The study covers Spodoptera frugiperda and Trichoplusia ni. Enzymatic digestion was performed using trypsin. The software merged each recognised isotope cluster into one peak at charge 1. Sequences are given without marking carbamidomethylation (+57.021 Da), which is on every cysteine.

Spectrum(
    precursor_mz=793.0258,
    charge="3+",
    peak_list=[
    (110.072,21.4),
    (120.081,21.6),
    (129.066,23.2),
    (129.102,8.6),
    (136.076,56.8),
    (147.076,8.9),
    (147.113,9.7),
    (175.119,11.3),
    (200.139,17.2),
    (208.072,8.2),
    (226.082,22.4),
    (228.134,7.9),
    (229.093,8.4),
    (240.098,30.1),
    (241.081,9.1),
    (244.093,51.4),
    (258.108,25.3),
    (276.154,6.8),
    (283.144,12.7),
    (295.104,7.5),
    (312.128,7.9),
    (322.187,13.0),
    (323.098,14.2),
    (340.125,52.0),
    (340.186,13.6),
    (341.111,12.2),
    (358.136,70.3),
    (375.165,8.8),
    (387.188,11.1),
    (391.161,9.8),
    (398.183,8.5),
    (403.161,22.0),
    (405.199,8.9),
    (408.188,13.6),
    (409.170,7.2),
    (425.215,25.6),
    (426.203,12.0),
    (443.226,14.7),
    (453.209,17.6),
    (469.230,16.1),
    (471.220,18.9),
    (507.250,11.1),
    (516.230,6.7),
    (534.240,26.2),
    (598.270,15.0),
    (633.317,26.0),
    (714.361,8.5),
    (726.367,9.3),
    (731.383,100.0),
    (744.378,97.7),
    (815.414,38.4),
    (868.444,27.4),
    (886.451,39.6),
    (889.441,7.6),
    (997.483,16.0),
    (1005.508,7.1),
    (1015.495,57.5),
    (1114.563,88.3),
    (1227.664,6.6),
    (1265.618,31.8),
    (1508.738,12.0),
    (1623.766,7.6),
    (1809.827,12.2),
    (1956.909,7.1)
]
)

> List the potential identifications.
1. EQYFADDGSVPYHHPPNFTR - high, 99%

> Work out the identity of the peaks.
* 110.072 = Imm-H
* 120.081 = Imm-F
* 136.076 = Imm-Y
* 175.119 = y1
* 240.098 = b2-H2O
* 241.081 = b2-NH3
* 258.108 = b2
* 398.183 = int. PYH
* 403.161 = b3-H2O
* 469.230 = int. HHPP
* 633.317 = y10^2
* 714.361 = y6-NH3
* 726.367 = y12^2
* 731.383 = y6
* 868.444 = y7
* 1005.508 = y8
* 1265.618 = y10
* 1508.738 = y13
* 1623.766 = y14
* 1809.827 = y16
* 1956.909 = y17

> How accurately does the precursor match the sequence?
Calculated m/z 793.0259 implies an error of -0.2 ppm.

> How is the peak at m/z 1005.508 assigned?
Peak m/z 1005.508 -> y8: the last 8 residues (HHPPNFTR), charge 1+.

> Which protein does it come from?
BAG domain-containing protein Samui isoform X2 (LOC118264804, A0A9R0CY41, Spodoptera frugiperda), residues 258 to 277; it is shared, with other genes numbering 1.